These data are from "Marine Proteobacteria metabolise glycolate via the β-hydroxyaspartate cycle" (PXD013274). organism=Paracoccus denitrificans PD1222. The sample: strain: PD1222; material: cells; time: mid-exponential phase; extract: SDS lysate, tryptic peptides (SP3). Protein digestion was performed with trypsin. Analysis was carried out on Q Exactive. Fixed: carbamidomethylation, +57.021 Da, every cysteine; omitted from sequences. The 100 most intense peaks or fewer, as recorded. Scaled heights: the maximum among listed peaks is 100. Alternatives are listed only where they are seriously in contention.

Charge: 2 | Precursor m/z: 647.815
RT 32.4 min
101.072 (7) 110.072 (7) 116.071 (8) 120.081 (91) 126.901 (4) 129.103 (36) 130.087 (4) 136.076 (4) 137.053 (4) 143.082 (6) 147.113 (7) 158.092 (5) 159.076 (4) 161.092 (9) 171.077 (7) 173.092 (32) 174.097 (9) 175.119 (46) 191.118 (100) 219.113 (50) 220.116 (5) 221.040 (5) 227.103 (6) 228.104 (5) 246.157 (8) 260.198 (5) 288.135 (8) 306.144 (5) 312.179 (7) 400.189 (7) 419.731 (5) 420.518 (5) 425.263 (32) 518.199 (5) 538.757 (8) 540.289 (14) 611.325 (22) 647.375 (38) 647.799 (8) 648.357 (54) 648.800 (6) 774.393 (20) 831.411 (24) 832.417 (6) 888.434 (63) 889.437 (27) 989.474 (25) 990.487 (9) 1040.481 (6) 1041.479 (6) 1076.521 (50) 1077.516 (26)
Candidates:
* AFSTGGYADIHR (prob. 99%)
Mods: none
Formula: C57H83N17O18
Calculated monoisotopic mass: 1293.6102 Da
Matched intensity: 68%
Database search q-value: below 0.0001
Source protein: Phospho-2-dehydro-3-deoxyheptonate aldolase (Pden_3934, A1B906)
Residues the ladder does not order: A1-F2
Peak annotations:
m/z 110.072: imm H
m/z 120.081: imm F
m/z 136.076: imm Y
m/z 158.092: y1-NH3
m/z 159.076: TG internal
m/z 175.119: y1
m/z 191.118: a2
m/z 219.113: b2
m/z 220.116: b2 isotope
m/z 288.135: b3-H2O
m/z 306.144: b3
m/z 312.179: y2
m/z 425.263: y3
m/z 538.757: y10++
m/z 540.289: y4
m/z 611.325: y5
m/z 774.393: y6
m/z 831.411: y7
m/z 832.417: y7 isotope
m/z 888.434: y8
m/z 889.437: y8 isotope
m/z 989.474: y9
m/z 1076.521: y10
m/z 1077.516: y10 isotope